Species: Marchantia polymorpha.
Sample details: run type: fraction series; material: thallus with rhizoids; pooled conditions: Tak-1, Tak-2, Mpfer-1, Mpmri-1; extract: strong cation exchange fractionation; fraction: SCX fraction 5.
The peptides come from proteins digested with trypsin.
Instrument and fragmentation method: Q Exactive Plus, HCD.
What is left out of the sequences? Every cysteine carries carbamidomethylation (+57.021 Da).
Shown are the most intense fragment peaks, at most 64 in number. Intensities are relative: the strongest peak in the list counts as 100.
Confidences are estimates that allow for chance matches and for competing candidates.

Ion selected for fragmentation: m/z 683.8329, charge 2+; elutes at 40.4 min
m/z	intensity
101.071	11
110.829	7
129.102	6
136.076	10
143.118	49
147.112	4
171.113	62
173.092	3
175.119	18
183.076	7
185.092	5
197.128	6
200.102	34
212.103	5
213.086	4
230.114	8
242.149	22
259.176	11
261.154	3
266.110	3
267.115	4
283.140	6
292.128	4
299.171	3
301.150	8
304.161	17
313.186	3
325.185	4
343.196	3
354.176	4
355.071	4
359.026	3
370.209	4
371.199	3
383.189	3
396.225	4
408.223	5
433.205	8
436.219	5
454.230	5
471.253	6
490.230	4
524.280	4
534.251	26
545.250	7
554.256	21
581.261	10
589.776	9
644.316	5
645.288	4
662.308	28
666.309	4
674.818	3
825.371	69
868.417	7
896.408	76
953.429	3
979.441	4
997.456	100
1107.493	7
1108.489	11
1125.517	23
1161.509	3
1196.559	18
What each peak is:
immonium Q 101.071
immonium Y 136.076
a2 143.118
b2 171.113
internal TA 173.092
y1 175.119
internal AQ 200.102
internal QT-H2O 212.103
internal QT 230.114
b3 242.149
internal AQT-H2O 283.140
internal YQ 292.128
internal AQT 301.150
y2 304.161
internal LAQ 313.186
b4 370.209
y3 433.205
b5-NH3 454.230
b5 471.253
y8-H2O^2+ 490.230
b6-H2O 524.280
y4 534.251
y9-H2O^2+ 554.256
y10-H2O^2+ 589.776
y5-NH3 645.288
y5 662.308
y6 825.371
y7 896.408
y8-H2O 979.441
y8 997.456
y9-NH3 1108.489
y9 1125.517
y10 1196.559
Rank 1: GLAQTAYQTEER
Confidence: secure
Modifications: none; Calculated mass: 1365.6525 Da; Precursor error: -0.9 ppm; Backbone bonds with an ion: 10 of 11; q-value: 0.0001; Protein's organism: Marchantia polymorpha; Residues whose order the peaks leave open: G1-L2